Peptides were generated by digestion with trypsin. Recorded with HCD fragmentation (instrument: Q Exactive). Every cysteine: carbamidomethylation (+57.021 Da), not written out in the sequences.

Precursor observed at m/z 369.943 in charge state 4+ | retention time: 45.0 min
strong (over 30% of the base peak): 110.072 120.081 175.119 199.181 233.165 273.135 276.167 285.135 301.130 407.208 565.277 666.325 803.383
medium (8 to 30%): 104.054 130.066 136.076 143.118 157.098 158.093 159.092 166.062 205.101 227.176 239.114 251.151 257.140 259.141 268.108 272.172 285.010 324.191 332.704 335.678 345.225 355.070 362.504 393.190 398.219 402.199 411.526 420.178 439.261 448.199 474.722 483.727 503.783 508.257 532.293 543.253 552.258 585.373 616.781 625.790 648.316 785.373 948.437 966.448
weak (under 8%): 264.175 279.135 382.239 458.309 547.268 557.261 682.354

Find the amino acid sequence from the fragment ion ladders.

The 4+ precursor at m/z 369.943 corresponds to a neutral mass of 1475.743 Da.

y-ion ladder, read starting at the C-terminus, from H2O plus a proton (19.018):
y1 175.119: +156.101 = R
y2 276.167: +101.048 = T
y3 407.208: +131.041 = M
y4 508.257: +101.049 = T
y5 565.277: +57.020 = G
y6 666.325: +101.048 = T
y7 803.383: +137.058 = H
y8 966.448: +163.065 = Y
From the last y ion to the intact peptide (MH+): 510.30 = an open gap

The steps fix [gap 510.30]YHTGTMTR, where a mass stands for residues that they leave open.

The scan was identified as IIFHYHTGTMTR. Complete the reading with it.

Gap 510.30 -> IIFH (510.295)
Calculated mass 1475.734 Da; observed 1475.743 Da.

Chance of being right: 0.99
Peak identities: [(104.054, "immonium M"), (110.072, "immonium H"), (120.081, "immonium F"), (136.076, "immonium Y"), (158.093, "y1-NH3"), (175.119, "y1"), (199.181, "a2"), (227.176, "b2"), (239.114, "int. HT"), (257.140, "int. FH-CO"), (259.141, "y2-NH3"), (273.135, "int. HY-CO"), (276.167, "y2"), (285.135, "int. FH"), (301.130, "int. HY"), (393.190, "y7-H2O++"), (398.219, "int. IFH"), (402.199, "y7++"), (407.208, "y3"), (448.199, "int. FHY"), (474.722, "y8-H2O++"), (483.727, "y8++"), (508.257, "y4"), (543.253, "y9-H2O++"), (547.268, "y5-H2O"), (552.258, "y9++"), (565.277, "y5"), (616.781, "y10-H2O++"), (625.790, "y10++"), (648.316, "y6-H2O"), (666.325, "y6"), (785.373, "y7-H2O"), (803.383, "y7"), (948.437, "y8-H2O"), (966.448, "y8")]